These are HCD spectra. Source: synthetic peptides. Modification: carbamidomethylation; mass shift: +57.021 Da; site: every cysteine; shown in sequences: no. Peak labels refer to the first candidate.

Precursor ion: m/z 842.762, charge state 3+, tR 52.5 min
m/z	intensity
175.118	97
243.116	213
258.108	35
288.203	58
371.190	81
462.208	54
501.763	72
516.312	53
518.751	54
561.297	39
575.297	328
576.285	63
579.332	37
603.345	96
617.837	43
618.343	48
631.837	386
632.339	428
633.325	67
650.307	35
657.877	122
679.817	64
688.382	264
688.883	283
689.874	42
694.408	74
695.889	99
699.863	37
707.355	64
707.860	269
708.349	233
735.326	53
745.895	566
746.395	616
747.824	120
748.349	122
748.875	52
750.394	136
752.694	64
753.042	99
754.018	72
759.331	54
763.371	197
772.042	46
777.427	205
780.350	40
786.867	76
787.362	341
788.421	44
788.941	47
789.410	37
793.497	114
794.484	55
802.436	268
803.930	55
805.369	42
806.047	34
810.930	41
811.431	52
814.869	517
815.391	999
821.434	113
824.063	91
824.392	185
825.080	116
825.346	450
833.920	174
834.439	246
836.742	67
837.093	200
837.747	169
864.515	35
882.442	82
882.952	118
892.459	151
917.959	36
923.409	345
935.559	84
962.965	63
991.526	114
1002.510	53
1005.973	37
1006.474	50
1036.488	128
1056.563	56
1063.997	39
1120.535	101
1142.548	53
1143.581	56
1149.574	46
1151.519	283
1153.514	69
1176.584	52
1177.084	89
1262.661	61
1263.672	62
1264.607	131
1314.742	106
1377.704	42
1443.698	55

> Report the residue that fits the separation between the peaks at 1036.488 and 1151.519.
The difference is 115.031, which corresponds to aspartate (D), residue mass 115.027.

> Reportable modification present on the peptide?
None to report.

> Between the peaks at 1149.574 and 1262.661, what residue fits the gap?
It works out to 113.087, which fits leucine or isoleucine (L/I) (residue mass 113.084).

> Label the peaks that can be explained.
175.118 is y1 +R | 288.203 is y2 +L | 516.312 is y4 +DI | 603.345 is y5 +S | 763.371 is y6 +C | 923.409 is y7 +C | 462.208 is y7^2 | 1036.488 is y8 +L | 518.751 is y8^2 | 1151.519 is y9 +D | 1264.607 is y10 +L | 1377.704 is y11 +L | 579.332 is b5 | 1002.510 is b8 +PYY | 501.763 is b8^2 | 1149.574 is b9 +F | 575.297 is b9^2 | 1262.661 is b10 +L | 631.837 is b10^2 | 688.382 is b11^2 +L | 745.895 is b12^2 +D | 802.436 is b13^2 +L | 882.442 is b14^2 +C | 1005.973 is b16^2 +CS | 1176.584 is b19^2 +DIL | 821.434 is b7-H2O | 836.742 is precursor-H2O^3 | 837.093 is precursor-NH3^3 | 632.339 is b10^2 iso1 | 688.883 is b11^2 iso1 | 746.395 is b12^2 iso1 | 1006.474 is b16^2 iso1 | 1177.084 is b19^2 iso1 | 1263.672 is b10 iso1

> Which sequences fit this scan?
TLHRAPYYFLLDLCCSDILR 0.99